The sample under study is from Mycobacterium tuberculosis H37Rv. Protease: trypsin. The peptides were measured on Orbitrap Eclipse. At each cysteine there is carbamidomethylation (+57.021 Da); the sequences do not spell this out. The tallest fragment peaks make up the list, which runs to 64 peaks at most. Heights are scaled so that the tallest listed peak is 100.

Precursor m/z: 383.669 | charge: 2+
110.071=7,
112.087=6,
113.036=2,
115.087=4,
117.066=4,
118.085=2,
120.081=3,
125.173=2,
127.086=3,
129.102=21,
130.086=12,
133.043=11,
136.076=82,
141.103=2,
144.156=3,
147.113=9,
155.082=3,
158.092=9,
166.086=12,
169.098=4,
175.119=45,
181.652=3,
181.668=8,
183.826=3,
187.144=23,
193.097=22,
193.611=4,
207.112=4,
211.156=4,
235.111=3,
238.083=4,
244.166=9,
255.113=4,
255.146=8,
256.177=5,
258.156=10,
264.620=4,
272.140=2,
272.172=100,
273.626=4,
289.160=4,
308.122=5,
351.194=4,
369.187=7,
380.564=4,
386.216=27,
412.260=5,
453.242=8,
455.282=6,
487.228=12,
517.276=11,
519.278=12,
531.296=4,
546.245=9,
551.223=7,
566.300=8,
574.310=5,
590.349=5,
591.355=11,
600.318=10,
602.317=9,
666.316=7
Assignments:
* 112.09 = immonium R-NH3
* 133.04 = immonium C(cam)
* 136.08 = immonium Y
* 158.09 = y1-NH3+
* 175.12 = y1+
* 193.10 = a2+
* 193.61 = y4++
* 273.63 = y5++
* 289.16 = y3+
* 369.19 = y4-NH3+
* 386.22 = y4+
* 546.25 = y5+
Top candidate: GYCPGGR (high)
Modifications: only the fixed ones; Chemical formula: C31H47N11O10S; Theoretical neutral mass: 765.3228 Da; Share of listed intensity explained: 35%; Backbone bonds with an ion: 4 of 6; Protein match: Secreted protein (Rv0061c, I6X8E6); Protein's organism: Mycobacterium tuberculosis